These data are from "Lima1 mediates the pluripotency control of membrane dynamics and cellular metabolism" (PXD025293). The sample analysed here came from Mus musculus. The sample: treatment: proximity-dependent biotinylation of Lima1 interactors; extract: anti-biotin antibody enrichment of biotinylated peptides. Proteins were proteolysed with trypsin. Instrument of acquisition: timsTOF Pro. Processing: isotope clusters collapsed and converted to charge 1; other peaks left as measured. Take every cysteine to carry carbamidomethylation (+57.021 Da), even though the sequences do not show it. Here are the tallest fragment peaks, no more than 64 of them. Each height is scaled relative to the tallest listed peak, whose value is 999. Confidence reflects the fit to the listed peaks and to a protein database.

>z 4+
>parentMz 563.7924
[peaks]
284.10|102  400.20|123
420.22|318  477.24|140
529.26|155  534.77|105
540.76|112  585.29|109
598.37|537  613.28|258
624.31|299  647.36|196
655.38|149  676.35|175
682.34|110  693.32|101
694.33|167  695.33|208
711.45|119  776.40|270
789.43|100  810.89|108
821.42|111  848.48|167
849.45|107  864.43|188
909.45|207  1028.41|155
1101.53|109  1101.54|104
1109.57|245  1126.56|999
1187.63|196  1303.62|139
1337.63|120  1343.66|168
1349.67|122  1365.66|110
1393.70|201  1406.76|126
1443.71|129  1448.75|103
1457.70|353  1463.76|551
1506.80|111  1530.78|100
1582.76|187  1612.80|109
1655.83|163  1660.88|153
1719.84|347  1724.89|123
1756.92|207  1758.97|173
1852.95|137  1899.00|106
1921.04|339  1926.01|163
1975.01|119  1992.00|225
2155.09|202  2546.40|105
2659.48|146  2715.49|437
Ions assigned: y3+ +LCK 420.22 | y5+ +NL 647.36 | y6+ +E 776.40 | y14+ 1724.89 | y15+ +Q 1852.95 | b3+ +VYH 400.20 | b11++ 682.34 | b14+ +LEN 1719.84 | y14-CH4SO+ 1660.88 | y16-CH4SO+ 1926.01 | b5-NH3+ 624.31 | b14-CH4SO+ 1655.83
Rank 1: VYHQLM[+15.9949]GHRPQLENLLCK
Probability correct: 0.90
Molecular formula: C98H158N30O27S2
Bonds covered: 7 of 17
Protein's organism: Mus musculus
Order not fixed by the main ion series: V1-H3, L5-Q11, L16-K18